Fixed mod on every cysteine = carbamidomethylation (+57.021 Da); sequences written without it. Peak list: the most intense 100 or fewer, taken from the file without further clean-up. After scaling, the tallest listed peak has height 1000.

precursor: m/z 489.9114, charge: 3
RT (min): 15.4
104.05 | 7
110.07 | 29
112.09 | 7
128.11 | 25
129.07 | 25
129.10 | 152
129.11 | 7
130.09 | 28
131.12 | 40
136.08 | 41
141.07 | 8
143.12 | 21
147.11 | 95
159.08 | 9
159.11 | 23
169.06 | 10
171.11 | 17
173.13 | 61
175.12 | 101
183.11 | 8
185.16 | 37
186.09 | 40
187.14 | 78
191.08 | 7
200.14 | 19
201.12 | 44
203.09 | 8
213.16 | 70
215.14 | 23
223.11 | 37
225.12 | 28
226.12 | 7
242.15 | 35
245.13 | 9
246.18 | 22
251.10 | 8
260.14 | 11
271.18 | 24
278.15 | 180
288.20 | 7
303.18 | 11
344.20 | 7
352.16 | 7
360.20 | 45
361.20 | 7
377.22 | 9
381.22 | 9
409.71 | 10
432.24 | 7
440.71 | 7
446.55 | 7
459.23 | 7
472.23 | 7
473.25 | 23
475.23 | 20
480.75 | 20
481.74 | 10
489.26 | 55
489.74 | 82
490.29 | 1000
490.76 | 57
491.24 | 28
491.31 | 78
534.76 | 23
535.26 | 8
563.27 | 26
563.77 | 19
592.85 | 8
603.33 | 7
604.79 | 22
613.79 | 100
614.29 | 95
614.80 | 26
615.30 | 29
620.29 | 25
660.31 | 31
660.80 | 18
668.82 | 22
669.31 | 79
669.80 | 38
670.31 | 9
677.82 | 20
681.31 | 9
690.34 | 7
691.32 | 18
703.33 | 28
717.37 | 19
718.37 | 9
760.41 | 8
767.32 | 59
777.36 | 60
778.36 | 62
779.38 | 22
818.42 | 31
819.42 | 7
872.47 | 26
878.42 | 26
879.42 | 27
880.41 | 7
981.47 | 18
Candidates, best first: {"IQTGSYTNRDGQK": 0.99}
PTMs: none
Mass error: +0.7 ppm
Explained intensity: 26%
Cleavages seen: 9 of 12
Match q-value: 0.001
Order not shown by the fragments: R9-Q12
Peak identities: 112.09 immonium R-17; 129.10 y1-18; 129.11 immonium R; 130.09 y1-17; 136.08 immonium Y; 147.11 y1; 225.12 b2-17; 242.15 b2; 409.71 y7^2; 534.76 y9^2; 535.26 internal YTNR; 563.27 y10^2; 563.77 y10^2 isotope; 603.33 y5; 604.79 y11-18^2; 613.79 y11^2; 614.29 y11^2 isotope; 614.80 y11^2 2nd isotope; 615.30 y11^2 3rd isotope; 668.82 y12-18^2; 669.31 y12-17^2; 669.80 y12-17^2 isotope; 670.31 y12-17^2 2nd isotope; 677.82 y12^2; 717.37 y6; 718.37 y6 isotope; 818.42 y7; 819.42 y7 isotope; 981.47 y8

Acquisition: Peptides were produced with trypsin as the protease.